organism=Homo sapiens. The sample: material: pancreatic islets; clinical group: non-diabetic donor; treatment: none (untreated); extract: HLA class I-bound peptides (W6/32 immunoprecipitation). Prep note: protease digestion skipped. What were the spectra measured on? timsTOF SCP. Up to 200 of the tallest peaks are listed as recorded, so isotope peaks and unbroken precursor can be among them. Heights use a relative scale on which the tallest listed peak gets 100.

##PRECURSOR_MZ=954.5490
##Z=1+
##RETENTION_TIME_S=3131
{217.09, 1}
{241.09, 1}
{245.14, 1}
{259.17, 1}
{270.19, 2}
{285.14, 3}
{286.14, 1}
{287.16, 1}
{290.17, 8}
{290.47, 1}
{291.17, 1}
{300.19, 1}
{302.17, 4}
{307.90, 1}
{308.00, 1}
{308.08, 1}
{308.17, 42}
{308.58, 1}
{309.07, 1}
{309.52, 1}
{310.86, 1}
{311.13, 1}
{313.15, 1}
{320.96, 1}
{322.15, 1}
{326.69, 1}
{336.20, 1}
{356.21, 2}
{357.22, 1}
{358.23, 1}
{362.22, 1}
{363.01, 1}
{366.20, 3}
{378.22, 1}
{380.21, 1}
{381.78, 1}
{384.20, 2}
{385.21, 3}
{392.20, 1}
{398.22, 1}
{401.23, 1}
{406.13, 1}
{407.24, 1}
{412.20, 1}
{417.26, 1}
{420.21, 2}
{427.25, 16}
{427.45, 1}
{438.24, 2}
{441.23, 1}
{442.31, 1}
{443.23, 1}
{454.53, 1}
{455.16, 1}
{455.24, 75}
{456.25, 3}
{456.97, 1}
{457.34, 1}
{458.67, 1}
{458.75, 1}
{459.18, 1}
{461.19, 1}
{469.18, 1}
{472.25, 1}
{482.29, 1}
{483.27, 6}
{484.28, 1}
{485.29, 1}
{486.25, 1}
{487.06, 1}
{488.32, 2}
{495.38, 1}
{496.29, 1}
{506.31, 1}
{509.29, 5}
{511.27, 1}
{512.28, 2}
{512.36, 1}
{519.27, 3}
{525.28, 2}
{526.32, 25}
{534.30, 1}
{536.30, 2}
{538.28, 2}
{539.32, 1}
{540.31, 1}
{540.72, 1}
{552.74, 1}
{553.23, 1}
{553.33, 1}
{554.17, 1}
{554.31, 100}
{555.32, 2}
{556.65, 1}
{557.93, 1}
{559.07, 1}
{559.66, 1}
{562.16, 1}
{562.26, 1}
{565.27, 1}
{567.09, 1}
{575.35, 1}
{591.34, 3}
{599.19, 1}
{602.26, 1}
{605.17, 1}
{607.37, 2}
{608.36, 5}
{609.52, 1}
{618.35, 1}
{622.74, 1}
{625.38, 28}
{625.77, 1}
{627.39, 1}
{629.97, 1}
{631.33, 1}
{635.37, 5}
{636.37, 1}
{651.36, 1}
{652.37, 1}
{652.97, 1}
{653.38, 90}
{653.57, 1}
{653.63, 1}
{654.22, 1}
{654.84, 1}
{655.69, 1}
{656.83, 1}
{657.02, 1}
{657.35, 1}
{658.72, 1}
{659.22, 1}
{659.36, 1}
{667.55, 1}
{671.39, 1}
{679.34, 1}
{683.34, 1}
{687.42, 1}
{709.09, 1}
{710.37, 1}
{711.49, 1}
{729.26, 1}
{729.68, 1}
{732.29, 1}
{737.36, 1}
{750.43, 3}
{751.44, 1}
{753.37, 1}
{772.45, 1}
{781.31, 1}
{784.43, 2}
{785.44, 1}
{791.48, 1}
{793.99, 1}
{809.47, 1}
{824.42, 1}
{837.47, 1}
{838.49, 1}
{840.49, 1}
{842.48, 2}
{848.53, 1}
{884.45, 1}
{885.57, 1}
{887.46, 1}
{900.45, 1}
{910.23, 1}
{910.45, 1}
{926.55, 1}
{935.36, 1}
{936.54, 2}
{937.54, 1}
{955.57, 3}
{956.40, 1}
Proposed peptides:
#1 GLHFVVPSV, 99%
PTMs: none; Error: +8.7 ppm; Matched intensity: 75%; Bond coverage: 7 of 8; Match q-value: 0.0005; Protein match: Transcription initiation factor TFIID subunit 2 (TAF2, Q6P1X5); Organism: Homo sapiens; Measured neutral mass: 953.542 Da; Order not fixed by the main ion series: G1-L2
Fragment ions: 302.17 (y3), 784.43 (y7), 308.17 (b3), 455.24 (b4), 554.31 (b5), 653.38 (b6), 750.43 (b7), 837.47 (b8), 482.29 (y5-18), 536.30 (b5-18), 635.37 (b6-18), 427.25 (a4), 526.32 (a5), 625.38 (a6), 809.47 (a8), 936.54 (parent-18), 285.14 (int HF), 384.20 (int HFV), 398.22 (int LHF), 483.27 (int HFVV), 286.14 (int HF isotope), 456.25 (b4 isotope), 484.28 (int HFVV isotope), 555.32 (b5 isotope), 636.37 (b6-18 isotope), 751.44 (b7 isotope), 838.49 (b8 isotope), 937.54 (parent-18 isotope)